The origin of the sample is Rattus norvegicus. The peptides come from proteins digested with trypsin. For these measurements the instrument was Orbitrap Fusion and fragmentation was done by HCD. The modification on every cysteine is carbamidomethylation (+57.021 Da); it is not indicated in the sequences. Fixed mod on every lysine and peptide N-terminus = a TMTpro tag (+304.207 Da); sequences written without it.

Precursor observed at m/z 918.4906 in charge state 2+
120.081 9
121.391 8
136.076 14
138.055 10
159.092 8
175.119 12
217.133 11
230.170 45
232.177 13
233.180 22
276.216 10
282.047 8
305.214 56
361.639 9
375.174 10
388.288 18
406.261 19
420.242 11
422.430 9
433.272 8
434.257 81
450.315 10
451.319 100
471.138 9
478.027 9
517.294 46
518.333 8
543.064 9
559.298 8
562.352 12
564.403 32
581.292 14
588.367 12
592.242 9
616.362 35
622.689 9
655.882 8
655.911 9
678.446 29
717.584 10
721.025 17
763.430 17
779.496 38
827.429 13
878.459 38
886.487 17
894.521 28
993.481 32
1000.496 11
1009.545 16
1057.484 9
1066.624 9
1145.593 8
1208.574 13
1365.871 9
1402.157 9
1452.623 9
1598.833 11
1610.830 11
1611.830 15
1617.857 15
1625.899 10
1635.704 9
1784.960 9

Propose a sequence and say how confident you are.
EM[Oxidation]VFDDTNLK
Conf.: firm, 99%
Also possible: none

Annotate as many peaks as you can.
451.319 y1, 434.257 b1, 305.214 whole tag, 517.294 b2-CH4SO, 779.496 y4, 878.459 b5-CH4SO, 616.362 b3-CH4SO, 564.403 y2, 993.481 b6-CH4SO, 678.446 y3, 894.521 y5, 406.261 a1, 886.487 precursor-CH4SO++, 763.430 b4-CH4SO, 1009.545 y6, 581.292 b2, 827.429 b4, 1208.574 b8-CH4SO, 120.081 imm F, 1057.484 b6

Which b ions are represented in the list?
b1, b2, b4 and b6.

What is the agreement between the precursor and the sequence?
theoretical_mz=918.4889; error=+1.9 ppm.